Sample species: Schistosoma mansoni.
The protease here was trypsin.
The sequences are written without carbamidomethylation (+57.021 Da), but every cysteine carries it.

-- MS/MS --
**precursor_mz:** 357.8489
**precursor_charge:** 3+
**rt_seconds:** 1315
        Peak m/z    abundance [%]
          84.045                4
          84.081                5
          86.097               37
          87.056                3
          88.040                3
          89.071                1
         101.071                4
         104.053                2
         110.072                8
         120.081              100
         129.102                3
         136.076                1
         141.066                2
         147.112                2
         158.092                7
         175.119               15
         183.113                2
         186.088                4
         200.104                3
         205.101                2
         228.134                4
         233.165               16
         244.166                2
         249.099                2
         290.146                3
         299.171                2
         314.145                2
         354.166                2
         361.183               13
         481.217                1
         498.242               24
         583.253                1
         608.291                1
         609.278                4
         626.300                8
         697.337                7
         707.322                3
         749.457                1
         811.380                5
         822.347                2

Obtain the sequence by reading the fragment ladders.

With m/z 357.8489 and charge 3+, the precursor has a neutral mass of 1070.525 Da.

In the y series, reading runs from the C-terminus and begins at water plus a proton (19.018):
y1 175.119: +156.101 = R
y2 290.146: +115.027 = D
y3 361.183: +71.037 = A
y4 498.242: +137.059 = H
y5 626.300: +128.058 = Q
y6 697.337: +71.037 = A
y7 811.380: +114.043 = N
The last y ion falls 260.15 short of MH+, which corresponds to a gap that may be F + L/I (this step gives no order)

These steps get as far as (260.15 Da)NAQHADR, leaving the gaps open.

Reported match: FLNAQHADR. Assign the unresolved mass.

The gap of 260.15 is FL, calculated 260.152.
Its calculated mass is 1070.526 Da, and the precursor gives 1070.525.

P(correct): 0.99
Assigned peaks:
m/z 84.05: Q-NH3 immonium
m/z 86.10: L/I immonium
m/z 87.06: N immonium
m/z 88.04: D immonium
m/z 101.07: Q immonium
m/z 110.07: H immonium
m/z 120.08: F immonium
m/z 158.09: y1-NH3
m/z 175.12: y1
m/z 186.09: internal NA
m/z 200.10: internal AQ
m/z 228.13: internal LN
m/z 233.17: a2
m/z 290.15: y2
m/z 299.17: internal LNA
m/z 314.15: internal NAQ
m/z 361.18: y3
m/z 481.22: y4-NH3
m/z 498.24: y4
m/z 608.29: y5-H2O
m/z 609.28: y5-NH3
m/z 626.30: y5
m/z 697.34: y6
m/z 811.38: y7